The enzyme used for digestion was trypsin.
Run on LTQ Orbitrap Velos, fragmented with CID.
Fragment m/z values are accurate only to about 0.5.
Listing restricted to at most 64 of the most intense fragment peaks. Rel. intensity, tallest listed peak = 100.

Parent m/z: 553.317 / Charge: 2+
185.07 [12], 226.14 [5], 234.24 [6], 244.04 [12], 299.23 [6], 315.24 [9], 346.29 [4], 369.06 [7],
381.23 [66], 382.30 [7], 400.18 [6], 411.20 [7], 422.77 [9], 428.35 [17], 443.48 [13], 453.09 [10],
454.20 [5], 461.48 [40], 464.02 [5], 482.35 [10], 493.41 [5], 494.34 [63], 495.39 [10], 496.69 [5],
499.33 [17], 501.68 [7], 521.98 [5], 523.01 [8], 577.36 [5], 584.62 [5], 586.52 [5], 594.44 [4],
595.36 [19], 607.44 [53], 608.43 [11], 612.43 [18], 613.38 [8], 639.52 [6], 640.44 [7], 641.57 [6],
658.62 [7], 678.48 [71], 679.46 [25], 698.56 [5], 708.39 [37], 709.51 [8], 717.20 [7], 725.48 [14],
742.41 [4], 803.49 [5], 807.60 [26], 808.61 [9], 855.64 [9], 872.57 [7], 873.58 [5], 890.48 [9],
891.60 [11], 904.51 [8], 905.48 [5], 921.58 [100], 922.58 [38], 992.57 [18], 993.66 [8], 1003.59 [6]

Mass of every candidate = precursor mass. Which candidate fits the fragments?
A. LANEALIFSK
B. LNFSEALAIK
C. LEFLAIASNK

A - LANEALIFSK. Matched b and y ions by option: 17 for A, 2 for B and 2 for C.

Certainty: very strong, 99%
Annotation: [(921.58, "y8"), (678.48, "y6"), (381.23, "y3"), (494.34, "y4"), (607.44, "y5"), (461.48, "y8^2+"), (922.58, "y8 M+1"), (807.60, "y7"), (679.46, "y6 M+1"), (595.36, "b6-NH3"), (992.57, "y9"), (612.43, "b6"), (499.33, "b5"), (428.35, "b4"), (725.48, "b7"), (185.07, "b2"), (608.43, "y5 M+1"), (495.39, "y4 M+1"), (482.35, "b5-NH3"), (808.61, "y7 M+1"), (613.38, "b6 M+1"), (993.66, "y9 M+1"), (904.51, "y8-NH3"), (872.57, "b8"), (411.20, "b4-NH3"), (382.30, "y3 M+1"), (400.18, "a4"), (234.24, "y2"), (299.23, "b3"), (905.48, "y8-NH3 M+1"), (873.58, "b8 M+1"), (594.44, "b6-H2O")]